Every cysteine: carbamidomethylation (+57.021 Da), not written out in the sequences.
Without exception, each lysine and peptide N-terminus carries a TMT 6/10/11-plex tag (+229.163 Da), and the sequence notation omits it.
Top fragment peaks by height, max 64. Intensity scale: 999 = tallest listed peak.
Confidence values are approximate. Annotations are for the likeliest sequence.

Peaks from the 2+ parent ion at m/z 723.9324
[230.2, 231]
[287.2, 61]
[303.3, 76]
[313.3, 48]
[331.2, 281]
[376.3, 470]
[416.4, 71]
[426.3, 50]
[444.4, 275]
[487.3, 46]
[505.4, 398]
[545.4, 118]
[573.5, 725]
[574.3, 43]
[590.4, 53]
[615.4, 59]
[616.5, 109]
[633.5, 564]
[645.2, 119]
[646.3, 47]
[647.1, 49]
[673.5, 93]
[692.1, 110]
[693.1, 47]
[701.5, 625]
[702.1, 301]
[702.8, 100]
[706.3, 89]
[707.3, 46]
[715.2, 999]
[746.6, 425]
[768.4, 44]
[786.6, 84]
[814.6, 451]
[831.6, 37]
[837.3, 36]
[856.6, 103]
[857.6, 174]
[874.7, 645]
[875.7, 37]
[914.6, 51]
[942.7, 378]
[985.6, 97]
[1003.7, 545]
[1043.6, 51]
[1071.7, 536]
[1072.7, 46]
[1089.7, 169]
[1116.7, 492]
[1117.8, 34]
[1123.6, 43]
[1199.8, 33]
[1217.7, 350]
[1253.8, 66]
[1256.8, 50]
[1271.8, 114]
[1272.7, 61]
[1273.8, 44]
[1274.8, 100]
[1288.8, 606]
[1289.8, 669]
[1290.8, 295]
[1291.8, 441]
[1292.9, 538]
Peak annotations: 376.3 (y1), 505.4 (y2), 633.5 (y3), 746.6 (y4), 874.7 (y5), 1003.7 (y6), 1116.7 (y7), 331.2 (b1), 444.4 (b2), 573.5 (b3), 701.5 (b4), 814.6 (b5), 942.7 (b6), 1071.7 (b7), 487.3 (y2-H2O), 615.4 (y3-H2O), 616.5 (y3-NH3), 856.6 (y5-H2O), 857.6 (y5-NH3), 985.6 (y6-H2O), 426.3 (b2-H2O), 303.3 (a1), 416.4 (a2), 545.4 (a3), 673.5 (a4), 786.6 (a5), 914.6 (a6), 1043.6 (a7), 715.2 (prec-H2O²⁺), 574.3 (b3 iso1), 875.7 (y5 iso1), 1072.7 (b7 iso1), 1117.8 (y7 iso1)
Putative IDs:
  TLEQLQEK | 0.99
Chemical formula: C58[13C]8H113N13[15N]2O20
Error: +0.5 ppm
Intensity explained: 65%
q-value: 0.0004
Neutral mass: 1445.850 Da

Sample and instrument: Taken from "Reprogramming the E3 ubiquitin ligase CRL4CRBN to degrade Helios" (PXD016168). The sample originates from Homo sapiens. Urea lysis, reduction/alkylation, methanol/chloroform precipitation, LysC/trypsin digestion, TMT 11-plex labelling, high-pH reversed-phase fractionation into 24 pooled fractions; nanoLC 190 min gradient on Orbitrap Fusion Lumos. The protein sample was treated with trypsin for digestion. The spectra come from Orbitrap Fusion Lumos, and fragmentation was by CID. Expect fragment mass errors of up to 0.5 m/z.